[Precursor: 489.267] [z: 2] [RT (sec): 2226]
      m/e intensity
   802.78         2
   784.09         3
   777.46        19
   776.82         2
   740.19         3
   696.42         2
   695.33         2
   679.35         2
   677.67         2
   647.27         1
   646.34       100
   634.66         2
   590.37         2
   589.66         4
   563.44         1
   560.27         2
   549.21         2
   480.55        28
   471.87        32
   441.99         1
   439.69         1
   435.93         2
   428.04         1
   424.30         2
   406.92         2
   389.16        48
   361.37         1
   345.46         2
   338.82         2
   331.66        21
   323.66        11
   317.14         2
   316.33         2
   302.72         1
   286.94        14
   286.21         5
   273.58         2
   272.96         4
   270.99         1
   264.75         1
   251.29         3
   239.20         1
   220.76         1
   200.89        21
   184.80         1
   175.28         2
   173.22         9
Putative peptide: SLMPFGGIR - 98%
Modifications: none | Theoretical neutral mass: 976.5164 Da | Matched intensity: 63% | Source protein: Formate acetyltransferase (C8U37_10827, A0A2T5IKY9) | Location: 101-109 | Taxon: Trichococcus patagoniensis | Observed mass: 976.519 Da | Residues whose order the peaks leave open: S1-L2, P4-I8
Peak annotations:
m/z 173.22: a2+
m/z 175.28: y1+
m/z 200.89: b2+
m/z 323.66: y6++
m/z 389.16: y7++
m/z 480.55: precursor-H2O++
m/z 646.34: y6+
m/z 647.27: y6+ M+1
m/z 777.46: y7+

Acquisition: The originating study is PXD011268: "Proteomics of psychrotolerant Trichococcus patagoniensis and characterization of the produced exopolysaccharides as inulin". Organism(s): Trichococcus patagoniensis. Conditions of this sample: strain: DSM 18806T; material: cells; treatment: growth at 30 °C; extract: French press lysate, in-gel tryptic digest; fraction: gel slice b. The digest was prepared with trypsin. Run on LTQ Orbitrap, fragmented with CID. Fragment m/z values are accurate only to about 0.5.